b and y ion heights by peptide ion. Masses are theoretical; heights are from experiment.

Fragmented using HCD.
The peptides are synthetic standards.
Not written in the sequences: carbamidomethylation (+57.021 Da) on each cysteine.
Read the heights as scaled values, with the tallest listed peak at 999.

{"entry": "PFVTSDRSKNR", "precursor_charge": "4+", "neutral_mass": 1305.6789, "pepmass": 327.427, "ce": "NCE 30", "mz": [175.119,209.132,220.802,245.128,288.155,289.162,330.699,344.197,388.212,417.257,431.728,445.245,482.252,504.289,509.769,531.786], "intensity": [240,10,30,450,20,130,330,110,240,40,609,10,999,100,20,350], "label": ["y1","y3²⁺","y5³⁺","b2","y7³⁺","y2","y5²⁺","b3","y6²⁺","y3","y7²⁺","b4","y8²⁺","y4","b9²⁺","y9²⁺"]}

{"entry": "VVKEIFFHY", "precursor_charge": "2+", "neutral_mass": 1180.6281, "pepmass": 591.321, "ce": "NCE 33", "mz": [182.081,199.144,319.140,327.239,456.282,466.208,492.253,500.784,541.787,569.366,613.277,716.434,726.361,855.404,863.503,983.499,1082.567], "intensity": [70,250,999,40,200,340,889,50,190,50,360,60,430,639,110,719,80], "label": ["y1","b2","y2","b3","b4","y3","y7²⁺","b8²⁺","y8²⁺","b5","y4","b6","y5","y6","b7","y7","y8"]}

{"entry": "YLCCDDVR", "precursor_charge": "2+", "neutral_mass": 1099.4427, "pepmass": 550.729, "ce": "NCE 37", "mz": [175.119,274.187,277.155,332.640,389.214,412.655,437.185,504.241,664.272,824.303,937.387], "intensity": [190,999,80,10,140,50,10,110,320,819,170], "label": ["y1","y2","b2","y5²⁺","y3","y6²⁺","b3","y4","y5","y6","y7"]}